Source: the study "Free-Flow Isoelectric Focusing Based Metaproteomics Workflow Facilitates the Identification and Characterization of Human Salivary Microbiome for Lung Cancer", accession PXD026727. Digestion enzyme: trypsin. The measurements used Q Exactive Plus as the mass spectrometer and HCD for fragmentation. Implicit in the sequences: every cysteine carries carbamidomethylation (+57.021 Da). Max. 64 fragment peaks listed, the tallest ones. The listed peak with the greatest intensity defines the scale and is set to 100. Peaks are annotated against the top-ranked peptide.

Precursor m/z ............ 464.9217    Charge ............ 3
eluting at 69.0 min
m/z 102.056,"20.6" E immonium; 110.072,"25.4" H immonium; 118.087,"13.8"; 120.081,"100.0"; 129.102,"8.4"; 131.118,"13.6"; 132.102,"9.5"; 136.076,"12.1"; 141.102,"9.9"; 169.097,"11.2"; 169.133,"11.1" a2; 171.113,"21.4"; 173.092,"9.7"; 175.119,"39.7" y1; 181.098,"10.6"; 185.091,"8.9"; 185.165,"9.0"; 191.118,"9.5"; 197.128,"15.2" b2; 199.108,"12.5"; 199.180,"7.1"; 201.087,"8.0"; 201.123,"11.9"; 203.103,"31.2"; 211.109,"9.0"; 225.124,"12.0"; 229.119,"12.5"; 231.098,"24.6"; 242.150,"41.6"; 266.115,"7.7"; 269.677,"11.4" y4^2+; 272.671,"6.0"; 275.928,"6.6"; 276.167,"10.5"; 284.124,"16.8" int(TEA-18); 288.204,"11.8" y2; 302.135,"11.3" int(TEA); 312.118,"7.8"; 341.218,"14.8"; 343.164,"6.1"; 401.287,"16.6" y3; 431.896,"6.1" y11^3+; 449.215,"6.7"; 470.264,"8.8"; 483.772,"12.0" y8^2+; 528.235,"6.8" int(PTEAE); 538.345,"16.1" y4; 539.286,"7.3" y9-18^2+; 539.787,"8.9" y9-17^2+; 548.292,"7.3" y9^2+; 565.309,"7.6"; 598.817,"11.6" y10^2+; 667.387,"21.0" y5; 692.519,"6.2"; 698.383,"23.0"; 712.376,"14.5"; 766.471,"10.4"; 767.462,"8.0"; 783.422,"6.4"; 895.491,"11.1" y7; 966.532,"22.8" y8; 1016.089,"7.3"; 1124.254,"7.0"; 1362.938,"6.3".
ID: VPTEAEVEHLLR (prob. 99%)
Modifications: none | Calculated monoisotopic mass: 1391.7409 Da | Intensity explained: 35% | Precursor neutral mass: 1391.743 Da